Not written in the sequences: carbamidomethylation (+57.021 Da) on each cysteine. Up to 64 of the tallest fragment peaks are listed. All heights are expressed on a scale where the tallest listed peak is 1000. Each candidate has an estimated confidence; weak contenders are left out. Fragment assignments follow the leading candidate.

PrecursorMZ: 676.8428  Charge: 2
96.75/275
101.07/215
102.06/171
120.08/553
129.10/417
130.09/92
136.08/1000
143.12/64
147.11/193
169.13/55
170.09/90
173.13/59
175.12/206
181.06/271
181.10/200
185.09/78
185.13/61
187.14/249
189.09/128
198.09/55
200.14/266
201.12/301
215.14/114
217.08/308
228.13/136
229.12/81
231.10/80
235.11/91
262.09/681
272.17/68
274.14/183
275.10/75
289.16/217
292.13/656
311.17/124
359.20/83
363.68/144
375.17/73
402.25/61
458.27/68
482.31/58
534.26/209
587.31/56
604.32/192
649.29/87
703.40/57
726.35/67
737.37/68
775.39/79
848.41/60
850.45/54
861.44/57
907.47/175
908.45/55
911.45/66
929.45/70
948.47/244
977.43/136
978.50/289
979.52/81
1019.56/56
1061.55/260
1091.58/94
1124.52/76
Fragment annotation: 129.10 -> y1-H2O+; 130.09 -> y1-NH3+; 147.11 -> y1+; 198.09 -> b2-CH4SO+; 262.09 -> b2+; 311.17 -> b3-CH4SO+; 375.17 -> b3+; 737.37 -> y7+; 850.45 -> y8+; 907.47 -> y9+; 978.50 -> y10+; 1091.58 -> y11+
Top hit: NM[Oxidation]IAGLSTSDLSK (prob. 0.99)
Formula: C55H97N15O22S
Precursor error: +4.2 ppm
Share of listed intensity explained: 21%
Cleavages seen: 6 of 12
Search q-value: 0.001
From protein: Otoancorin (TRIADDRAFT_63601, B3RMR4)
Residues: 682-694
Order taken from the database: N1-M2, S7-S12

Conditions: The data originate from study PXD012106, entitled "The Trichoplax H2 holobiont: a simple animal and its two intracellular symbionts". Biological source: Trichoplax sp. H2. The sample: material: whole animals. The proteins underwent trypsin digestion. These are HCD spectra acquired on Q Exactive.